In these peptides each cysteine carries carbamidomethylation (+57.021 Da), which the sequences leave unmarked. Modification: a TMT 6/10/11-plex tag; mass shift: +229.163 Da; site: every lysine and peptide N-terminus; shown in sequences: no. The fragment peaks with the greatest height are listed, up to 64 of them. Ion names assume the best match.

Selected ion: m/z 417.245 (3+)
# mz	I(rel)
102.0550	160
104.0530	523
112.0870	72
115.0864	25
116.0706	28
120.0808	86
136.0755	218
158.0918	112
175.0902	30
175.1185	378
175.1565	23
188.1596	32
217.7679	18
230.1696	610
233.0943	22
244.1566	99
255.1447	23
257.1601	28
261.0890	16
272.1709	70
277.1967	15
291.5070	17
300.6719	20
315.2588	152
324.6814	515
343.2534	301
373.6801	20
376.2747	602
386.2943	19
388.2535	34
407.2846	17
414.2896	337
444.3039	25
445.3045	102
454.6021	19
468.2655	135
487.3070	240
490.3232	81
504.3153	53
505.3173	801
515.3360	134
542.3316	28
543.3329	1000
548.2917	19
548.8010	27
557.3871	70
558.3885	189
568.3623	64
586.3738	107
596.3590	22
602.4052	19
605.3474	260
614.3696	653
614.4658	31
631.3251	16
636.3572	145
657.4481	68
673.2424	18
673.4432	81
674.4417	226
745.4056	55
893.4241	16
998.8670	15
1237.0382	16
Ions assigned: y1 +K at 376.27, y2 +E at 505.32, y3 +M at 636.36, b1 +I at 343.25, b2 +A at 414.29, b3 +E at 543.33, b4 +A at 614.37, b5 +M at 745.41, y2-H2O at 487.31, y2-H2O++ at 244.16, b4-H2O at 596.36, a1 at 315.26, a2 at 386.29, a3 at 515.34, a4 at 586.37, int(ME-CO) at 233.09, int(ME) at 261.09, imm E at 102.06, imm M at 104.05, whole tag at 230.17
Best match: IAEAMEK (confidence 50%) / LAEAMEK (confidence 50%)
Precursor neutral mass: 1248.713 Da

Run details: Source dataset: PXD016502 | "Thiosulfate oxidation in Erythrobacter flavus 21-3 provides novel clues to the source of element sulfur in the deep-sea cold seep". Species: Qipengyuania flava. Sample details: strain: 21-3; genome: CP032228; material: cells; genotype: wild type; medium: 2216E marine broth in artificial seawater. The proteins underwent trypsin digestion. Recorded with HCD fragmentation (instrument: Q Exactive Plus).